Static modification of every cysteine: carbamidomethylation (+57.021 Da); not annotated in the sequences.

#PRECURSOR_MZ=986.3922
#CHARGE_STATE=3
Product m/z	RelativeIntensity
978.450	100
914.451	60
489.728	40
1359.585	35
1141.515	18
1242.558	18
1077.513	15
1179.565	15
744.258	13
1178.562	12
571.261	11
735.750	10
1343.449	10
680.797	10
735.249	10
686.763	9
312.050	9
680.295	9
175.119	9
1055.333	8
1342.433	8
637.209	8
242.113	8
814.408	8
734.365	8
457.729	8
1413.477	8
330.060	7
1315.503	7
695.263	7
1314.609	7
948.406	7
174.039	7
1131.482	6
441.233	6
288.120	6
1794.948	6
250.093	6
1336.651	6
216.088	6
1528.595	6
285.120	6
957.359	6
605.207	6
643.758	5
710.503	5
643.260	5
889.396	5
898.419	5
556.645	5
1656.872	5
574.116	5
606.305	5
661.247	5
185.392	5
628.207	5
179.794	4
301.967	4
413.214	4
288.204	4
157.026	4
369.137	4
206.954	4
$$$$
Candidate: unassigned

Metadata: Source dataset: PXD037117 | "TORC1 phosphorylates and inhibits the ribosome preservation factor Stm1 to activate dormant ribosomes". The study's record names Saccharomyces cerevisiae and Homo sapiens. Conditions of this sample: extract: phosphopeptides (Fe(III)-IMAC enrichment). The spectra were recorded on Orbitrap Fusion Lumos.